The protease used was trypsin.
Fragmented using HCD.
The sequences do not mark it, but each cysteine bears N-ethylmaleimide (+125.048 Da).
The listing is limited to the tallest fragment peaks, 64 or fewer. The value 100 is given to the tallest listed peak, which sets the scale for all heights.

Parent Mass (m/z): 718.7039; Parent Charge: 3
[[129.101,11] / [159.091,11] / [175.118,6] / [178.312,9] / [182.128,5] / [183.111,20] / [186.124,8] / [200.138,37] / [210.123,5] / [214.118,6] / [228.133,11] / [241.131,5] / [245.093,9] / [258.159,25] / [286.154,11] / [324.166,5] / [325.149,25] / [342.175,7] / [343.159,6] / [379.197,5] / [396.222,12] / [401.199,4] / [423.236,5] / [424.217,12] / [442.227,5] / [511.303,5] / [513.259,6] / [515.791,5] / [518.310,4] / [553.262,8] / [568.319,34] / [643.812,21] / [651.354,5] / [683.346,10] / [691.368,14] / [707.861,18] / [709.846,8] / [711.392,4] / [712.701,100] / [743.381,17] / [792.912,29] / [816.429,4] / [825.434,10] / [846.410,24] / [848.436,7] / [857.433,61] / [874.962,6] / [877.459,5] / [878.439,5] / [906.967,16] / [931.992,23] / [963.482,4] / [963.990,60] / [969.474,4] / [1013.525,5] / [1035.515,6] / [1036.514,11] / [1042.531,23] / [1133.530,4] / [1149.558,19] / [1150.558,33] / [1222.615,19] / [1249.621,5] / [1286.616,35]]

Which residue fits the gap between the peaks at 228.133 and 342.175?
The residue mass of asparagine (N) is 114.043, which matches the gap of 114.042.

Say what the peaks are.
175.118 y1 +R
511.303 y5
568.319 y6 +G
683.346 y7 +D
846.410 y8 +Y
1042.531 y10 +PV
1286.616 y12 +PM[Oxidation]
643.812 y12++
707.861 y13++ +K
743.381 y14++ +A
792.912 y15++ +V
857.433 y16++ +E
906.967 y17++ +V
963.990 y18++ +N
1013.525 y19++ +V
228.133 b2 +QV
342.175 b3 +N
513.259 y10-NH3++
1222.615 y12-CH4SO
825.434 y16-CH4SO++
848.436 y16-H2O++
931.992 y18-CH4SO++
210.123 b2-H2O
324.166 b3-H2O
325.149 b3-NH3
423.236 b4-H2O
424.217 b4-NH3
553.262 b5-NH3
200.138 a2
712.701 p-H2O+++
186.124 int. VN-CO
214.118 int. VN
245.093 int. PM[Oxidation]
343.159 int. NVE
442.227 int. VNVE

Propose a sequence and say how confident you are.
QVNVEVAKPM[Oxidation]PVYDGPPAAR
Conf.: very high